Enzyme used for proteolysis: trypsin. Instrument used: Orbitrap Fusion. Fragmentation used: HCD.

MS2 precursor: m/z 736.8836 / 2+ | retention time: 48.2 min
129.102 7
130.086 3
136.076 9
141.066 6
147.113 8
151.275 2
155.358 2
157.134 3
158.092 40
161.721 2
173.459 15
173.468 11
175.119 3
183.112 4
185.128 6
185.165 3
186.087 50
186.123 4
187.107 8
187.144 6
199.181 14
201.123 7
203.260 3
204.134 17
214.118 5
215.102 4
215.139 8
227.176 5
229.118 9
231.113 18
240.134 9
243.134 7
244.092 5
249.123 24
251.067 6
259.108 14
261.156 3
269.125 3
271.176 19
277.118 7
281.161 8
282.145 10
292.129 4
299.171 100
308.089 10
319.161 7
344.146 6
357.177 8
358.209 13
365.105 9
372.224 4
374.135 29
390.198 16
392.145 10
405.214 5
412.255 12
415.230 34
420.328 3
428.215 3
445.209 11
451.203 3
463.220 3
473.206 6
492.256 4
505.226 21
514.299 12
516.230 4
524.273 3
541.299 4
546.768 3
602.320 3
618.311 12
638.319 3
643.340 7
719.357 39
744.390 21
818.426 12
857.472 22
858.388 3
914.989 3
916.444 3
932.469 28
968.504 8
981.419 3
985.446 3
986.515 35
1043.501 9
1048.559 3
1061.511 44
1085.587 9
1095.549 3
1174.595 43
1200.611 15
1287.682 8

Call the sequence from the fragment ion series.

Precursor at m/z 736.8836 and 2+, hence neutral mass 1471.753 Da.

Beginning at water plus a proton (19.018), read the y ions from the C-terminus:
y1 147.113: +128.095 = K
y2 204.134: +57.021 = G
y3 319.161: +115.027 = D
y4 390.198: +71.037 = A
y5 505.226: +115.028 = D
y6 618.311: +113.085 = L/I
y7 719.357: +101.046 = T
y8 818.426: +99.069 = V
y9 932.469: +114.043 = N
y10 1061.511: +129.042 = E
y11 1174.595: +113.084 = L/I
y12 1287.682: +113.087 = L/I
From: last y ion; to: whole peptide (MH+); difference: 185.08 = a gap that fits A + N, or G + Q (order open)

With a proton (1.007) as the starting point, the b ladder from the N-terminus reads:
b2 186.087: +185.080 = a gap that fits A + N, or G + Q (order open)
b3 299.171: +113.084 = L/I
b4 412.255: +113.084 = L/I
b5 541.299: +129.044 = E

Result: <185.080>LLENVTLDADGK, incomplete where a mass is shown. Leu and Ile weigh the same, so both are written L.

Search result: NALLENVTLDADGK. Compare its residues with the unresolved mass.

The gap of 185.080 is NA, calculated 185.080.
Whole peptide: calculated 1471.752 Da, measured 1471.753.

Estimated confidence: confident
Peak annotations:
b3	299.171
b2	186.087
y10	1061.511
y11	1174.595
a2	158.092
y7	719.357
y9	932.469
y5	505.226
a3	271.176
y2	204.134
y4	390.198
internal LL-28	199.181
y6	618.311
b4	412.255
y8	818.426
b3-17	282.145
y10-18	1043.501
internal LD	229.118
y12	1287.682
internal TL	215.139
internal LEN	357.177
b3-18	281.161
y2-17	187.107
y1	147.113
internal LE	243.134
y1-18	129.102
internal VT	201.123
y3	319.161
internal AL	185.128
internal TL-28	187.144
internal EN	244.092
internal NV	214.118
internal LL	227.176
b5	541.299
y2-18	186.123
internal VT-18	183.112
y1-17	130.086
internal AL-28	157.134
b6-17	638.319
b5-17	524.273